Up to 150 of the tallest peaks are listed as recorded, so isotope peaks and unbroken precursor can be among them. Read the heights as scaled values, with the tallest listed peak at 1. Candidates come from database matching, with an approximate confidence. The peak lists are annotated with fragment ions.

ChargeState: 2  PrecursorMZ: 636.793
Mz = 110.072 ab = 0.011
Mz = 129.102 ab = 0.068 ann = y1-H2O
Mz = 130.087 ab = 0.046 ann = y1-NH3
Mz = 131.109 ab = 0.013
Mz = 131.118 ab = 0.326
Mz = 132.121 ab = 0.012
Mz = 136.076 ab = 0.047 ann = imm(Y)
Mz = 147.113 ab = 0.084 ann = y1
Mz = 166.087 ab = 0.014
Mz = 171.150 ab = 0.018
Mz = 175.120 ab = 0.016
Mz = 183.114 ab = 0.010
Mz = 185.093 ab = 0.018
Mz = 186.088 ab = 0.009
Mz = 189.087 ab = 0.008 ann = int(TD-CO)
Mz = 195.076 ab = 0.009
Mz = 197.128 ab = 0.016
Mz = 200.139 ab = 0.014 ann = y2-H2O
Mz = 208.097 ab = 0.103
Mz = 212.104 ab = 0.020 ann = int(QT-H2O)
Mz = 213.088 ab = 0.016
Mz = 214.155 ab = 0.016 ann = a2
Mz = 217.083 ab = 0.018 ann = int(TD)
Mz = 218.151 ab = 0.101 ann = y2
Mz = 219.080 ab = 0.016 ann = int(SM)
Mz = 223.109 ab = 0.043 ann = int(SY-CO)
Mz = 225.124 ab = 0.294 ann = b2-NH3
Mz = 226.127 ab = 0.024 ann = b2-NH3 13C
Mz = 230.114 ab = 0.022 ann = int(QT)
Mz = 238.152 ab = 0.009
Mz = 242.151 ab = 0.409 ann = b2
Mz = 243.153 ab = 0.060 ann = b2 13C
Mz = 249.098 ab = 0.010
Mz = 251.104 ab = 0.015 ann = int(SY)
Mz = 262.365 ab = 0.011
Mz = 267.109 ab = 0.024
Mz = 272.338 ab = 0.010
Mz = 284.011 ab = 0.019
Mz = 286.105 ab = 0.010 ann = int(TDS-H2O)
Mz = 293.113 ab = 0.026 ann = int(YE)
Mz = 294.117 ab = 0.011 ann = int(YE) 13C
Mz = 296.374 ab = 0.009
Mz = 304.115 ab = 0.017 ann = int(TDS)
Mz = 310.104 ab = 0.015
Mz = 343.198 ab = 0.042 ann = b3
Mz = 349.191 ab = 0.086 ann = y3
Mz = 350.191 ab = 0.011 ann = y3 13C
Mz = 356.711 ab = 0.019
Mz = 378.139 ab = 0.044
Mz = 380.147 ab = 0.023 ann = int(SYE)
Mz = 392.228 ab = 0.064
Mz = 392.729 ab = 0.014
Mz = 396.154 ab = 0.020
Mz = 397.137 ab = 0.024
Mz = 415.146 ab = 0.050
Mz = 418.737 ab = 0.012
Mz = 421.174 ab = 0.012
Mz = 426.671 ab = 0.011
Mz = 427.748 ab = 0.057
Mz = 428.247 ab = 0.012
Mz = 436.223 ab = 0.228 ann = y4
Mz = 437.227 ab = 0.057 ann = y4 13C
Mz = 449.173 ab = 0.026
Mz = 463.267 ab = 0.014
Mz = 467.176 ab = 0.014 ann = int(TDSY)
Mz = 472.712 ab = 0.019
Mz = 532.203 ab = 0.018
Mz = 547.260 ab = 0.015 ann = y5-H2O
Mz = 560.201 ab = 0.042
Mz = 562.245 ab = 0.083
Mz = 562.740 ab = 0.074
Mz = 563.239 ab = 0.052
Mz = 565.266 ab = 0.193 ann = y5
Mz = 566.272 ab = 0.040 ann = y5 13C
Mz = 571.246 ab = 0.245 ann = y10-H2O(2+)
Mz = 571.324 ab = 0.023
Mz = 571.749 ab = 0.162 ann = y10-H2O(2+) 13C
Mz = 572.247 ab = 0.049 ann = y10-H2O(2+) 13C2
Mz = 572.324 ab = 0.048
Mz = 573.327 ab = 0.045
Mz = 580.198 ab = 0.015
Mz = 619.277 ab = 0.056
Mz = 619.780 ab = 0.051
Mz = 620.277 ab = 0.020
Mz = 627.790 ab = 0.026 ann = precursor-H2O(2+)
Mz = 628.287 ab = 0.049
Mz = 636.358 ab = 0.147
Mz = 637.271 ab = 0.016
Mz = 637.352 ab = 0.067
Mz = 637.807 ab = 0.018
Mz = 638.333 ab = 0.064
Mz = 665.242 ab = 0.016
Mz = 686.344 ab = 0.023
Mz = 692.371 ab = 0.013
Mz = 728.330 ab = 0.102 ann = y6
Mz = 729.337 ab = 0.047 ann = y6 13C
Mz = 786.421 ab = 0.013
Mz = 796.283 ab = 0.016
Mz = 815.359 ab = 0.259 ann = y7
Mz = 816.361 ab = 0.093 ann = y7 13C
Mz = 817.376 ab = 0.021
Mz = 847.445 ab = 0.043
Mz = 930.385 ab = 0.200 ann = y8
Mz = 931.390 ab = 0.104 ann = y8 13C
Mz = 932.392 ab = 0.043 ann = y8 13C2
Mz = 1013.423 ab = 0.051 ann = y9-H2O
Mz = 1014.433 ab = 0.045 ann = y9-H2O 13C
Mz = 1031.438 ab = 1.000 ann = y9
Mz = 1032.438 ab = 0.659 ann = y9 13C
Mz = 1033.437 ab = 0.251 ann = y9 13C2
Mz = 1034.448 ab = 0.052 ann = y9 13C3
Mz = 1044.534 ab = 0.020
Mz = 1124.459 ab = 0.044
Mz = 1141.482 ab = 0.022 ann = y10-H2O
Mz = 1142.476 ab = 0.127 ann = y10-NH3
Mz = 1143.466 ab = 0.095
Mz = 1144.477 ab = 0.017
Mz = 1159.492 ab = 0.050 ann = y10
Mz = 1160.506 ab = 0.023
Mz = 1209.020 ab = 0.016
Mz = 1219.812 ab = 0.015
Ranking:
1. IQTDSYESMAK (very high, 99%)
Modifications: none
Elemental formula: C53H85N13O21S
Calculated monoisotopic mass: 1271.5704 Da
Intensity explained: 71%
From protein: Zinc finger protein Pegasus (IKZF5, Q9H5V7)
Neutral mass: 1271.571 Da

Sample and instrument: The specimen is from Homo sapiens. Frag. method: HCD.